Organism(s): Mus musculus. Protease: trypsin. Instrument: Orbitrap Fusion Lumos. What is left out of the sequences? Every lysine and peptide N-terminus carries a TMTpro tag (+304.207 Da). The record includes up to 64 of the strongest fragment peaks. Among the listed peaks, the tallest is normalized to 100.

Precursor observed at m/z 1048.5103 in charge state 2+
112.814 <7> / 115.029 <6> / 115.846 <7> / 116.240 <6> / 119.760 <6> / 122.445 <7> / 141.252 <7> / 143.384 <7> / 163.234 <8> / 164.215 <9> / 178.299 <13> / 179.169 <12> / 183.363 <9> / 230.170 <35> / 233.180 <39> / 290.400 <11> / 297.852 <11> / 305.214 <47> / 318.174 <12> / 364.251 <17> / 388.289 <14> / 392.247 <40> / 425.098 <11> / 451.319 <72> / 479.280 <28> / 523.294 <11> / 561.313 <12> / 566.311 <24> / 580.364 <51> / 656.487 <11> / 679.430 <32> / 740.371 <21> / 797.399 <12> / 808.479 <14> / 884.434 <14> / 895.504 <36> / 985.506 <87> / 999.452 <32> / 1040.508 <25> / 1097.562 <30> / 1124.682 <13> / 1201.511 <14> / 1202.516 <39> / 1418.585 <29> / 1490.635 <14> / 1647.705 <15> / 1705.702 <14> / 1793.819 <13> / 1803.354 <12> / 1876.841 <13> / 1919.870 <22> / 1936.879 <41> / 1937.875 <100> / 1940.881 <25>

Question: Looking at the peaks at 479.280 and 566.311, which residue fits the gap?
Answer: Gap of 87.031 observed, consistent with residue mass 87.032 for serine (S).

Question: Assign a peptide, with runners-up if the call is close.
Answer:
- SSSSSGSDSDSEVEK (99%)

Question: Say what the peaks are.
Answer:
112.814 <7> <?> / 115.029 <6> <?> / 115.846 <7> <?> / 116.240 <6> <?> / 119.760 <6> <?> / 122.445 <7> <?> / 141.252 <7> <?> / 143.384 <7> <?> / 163.234 <8> <?> / 164.215 <9> <?> / 178.299 <13> <?> / 179.169 <12> <?> / 183.363 <9> <?> / 230.170 <35> <?> / 233.180 <39> <?> / 290.400 <11> <?> / 297.852 <11> <?> / 305.214 <47> <cleaved tag> / 318.174 <12> <?> / 364.251 <17> <a1> / 388.289 <14> <?> / 392.247 <40> <b1> / 425.098 <11> <?> / 451.319 <72> <y1> / 479.280 <28> <b2> / 523.294 <11> <?> / 561.313 <12> <?> / 566.311 <24> <b3> / 580.364 <51> <y2> / 656.487 <11> <?> / 679.430 <32> <y3> / 740.371 <21> <b5> / 797.399 <12> <b6> / 808.479 <14> <y4> / 884.434 <14> <b7> / 895.504 <36> <y5> / 985.506 <87> <?> / 999.452 <32> <b8> / 1040.508 <25> <?> / 1097.562 <30> <y7> / 1124.682 <13> <?> / 1201.511 <14> <b10> / 1202.516 <39> <?> / 1418.585 <29> <?> / 1490.635 <14> <?> / 1647.705 <15> <?> / 1705.702 <14> <?> / 1793.819 <13> <?> / 1803.354 <12> <?> / 1876.841 <13> <?> / 1919.870 <22> <?> / 1936.879 <41> <?> / 1937.875 <100> <?> / 1940.881 <25> <?>